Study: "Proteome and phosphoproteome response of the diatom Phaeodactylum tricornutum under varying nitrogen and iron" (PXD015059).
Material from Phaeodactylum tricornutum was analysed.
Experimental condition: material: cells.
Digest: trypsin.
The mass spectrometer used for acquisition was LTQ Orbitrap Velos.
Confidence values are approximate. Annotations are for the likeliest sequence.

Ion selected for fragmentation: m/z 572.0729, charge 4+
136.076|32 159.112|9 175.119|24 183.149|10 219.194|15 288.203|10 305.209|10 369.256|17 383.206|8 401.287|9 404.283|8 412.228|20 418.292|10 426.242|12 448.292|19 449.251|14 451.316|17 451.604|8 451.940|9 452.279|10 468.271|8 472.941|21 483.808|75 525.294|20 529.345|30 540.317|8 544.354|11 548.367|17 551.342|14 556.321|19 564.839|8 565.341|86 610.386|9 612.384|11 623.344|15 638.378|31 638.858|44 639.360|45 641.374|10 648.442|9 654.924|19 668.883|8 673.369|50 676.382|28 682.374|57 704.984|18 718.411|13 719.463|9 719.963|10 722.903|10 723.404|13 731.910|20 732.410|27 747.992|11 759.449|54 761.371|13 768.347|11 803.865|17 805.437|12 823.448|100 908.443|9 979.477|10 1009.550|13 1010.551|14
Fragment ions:
  175.119 y1
  288.203 y2
  401.287 y3
  529.345 y4
  676.382 y5
  823.448 y6
  412.228 y6 2+
  1009.550 y8
  369.256 b1 2+
  448.292 b3 2+
  483.808 b4 2+
  565.341 b5 2+
  638.858 b6 2+
  682.374 b7 2+
  731.910 b8 2+
  805.437 b9 2+
  612.384 y5-CH4SO
  759.449 y6-CH4SO
  673.369 b7-H2O 2+
  722.903 b8-H2O 2+
  723.404 b8-NH3 2+
  136.076 immonium Y
  305.209 intact tag
  639.360 b6 2+ isotope
  732.410 b8 2+ isotope
  1010.551 y8 isotope
Best hit: [iTRAQ8plex]-K[iTRAQ8plex]GTAYM[Oxidation]SVFM[Oxidation]QIIR (confidence 0.99)
Modifications: an iTRAQ 8-plex tag on the N-terminus, an iTRAQ 8-plex tag on K1, oxidation on M6 and oxidation on M10
Chemical formula: C88[13C]14H169N25[15N]2O27S2
Calculated monoisotopic mass: 2284.2533 Da
Precursor error: +4.0 ppm
Matched intensity: 64%
Bonds covered: 12 of 13
Source protein: Uncharacterized protein (PTTT1_LOCUS39335, A0A8J9X6U3)
Residues: 134-147
Protein's organism: Phaeodactylum tricornutum
Stretches of unproven order: G2-T3